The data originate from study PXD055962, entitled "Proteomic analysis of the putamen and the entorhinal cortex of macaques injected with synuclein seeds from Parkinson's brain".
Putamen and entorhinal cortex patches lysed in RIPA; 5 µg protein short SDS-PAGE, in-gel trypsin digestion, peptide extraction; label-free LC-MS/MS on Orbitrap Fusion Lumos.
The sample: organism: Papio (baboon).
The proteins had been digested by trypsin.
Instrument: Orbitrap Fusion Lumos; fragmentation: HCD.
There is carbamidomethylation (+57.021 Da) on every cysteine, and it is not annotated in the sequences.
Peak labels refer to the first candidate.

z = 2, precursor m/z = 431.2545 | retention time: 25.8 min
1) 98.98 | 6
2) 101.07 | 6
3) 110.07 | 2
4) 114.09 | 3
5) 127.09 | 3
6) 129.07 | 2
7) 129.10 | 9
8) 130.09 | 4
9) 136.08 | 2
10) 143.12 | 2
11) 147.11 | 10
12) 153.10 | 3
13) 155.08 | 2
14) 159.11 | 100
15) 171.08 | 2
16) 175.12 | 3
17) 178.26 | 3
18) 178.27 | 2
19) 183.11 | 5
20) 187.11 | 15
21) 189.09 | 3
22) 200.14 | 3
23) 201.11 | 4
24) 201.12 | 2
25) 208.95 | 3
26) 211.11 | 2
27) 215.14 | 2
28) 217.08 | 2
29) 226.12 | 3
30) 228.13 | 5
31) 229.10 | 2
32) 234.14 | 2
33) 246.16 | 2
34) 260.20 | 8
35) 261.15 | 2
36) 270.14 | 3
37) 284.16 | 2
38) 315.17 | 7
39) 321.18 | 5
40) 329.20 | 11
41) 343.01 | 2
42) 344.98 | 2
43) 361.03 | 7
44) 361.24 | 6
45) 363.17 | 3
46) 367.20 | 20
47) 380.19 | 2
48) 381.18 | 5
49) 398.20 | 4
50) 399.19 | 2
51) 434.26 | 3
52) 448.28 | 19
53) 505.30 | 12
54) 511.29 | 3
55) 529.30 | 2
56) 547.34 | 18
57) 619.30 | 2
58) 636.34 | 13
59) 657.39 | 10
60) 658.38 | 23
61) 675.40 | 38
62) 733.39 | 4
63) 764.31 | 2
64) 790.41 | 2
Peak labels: 147.11 y1 +K; 260.20 y2 +L; 361.24 y3 +T; 448.28 y4 +S; 547.34 y5 +V; 675.40 y6 +Q; 187.11 b2 +SV; 315.17 b3 +Q; 129.10 y1-18; 130.09 y1-17; 657.39 y6-18; 658.38 y6-17; 329.20 y6-18(2+); 159.11 a2; 171.08 internal ST-18; 189.09 internal ST; 200.14 internal VQ-28; 215.14 internal TL; 228.13 internal VQ; 101.07 immonium Q
Possible peptides:
1) SVQVSTLK	confident
Modified residues: none
Elemental formula: C37H68N10O13
Precursor mass error: -2.6 ppm
Matched intensity: 65%
Cleavages seen: 6 of 7
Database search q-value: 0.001
Precursor neutral mass: 860.494 Da
Residues the ladder does not order: S1-V2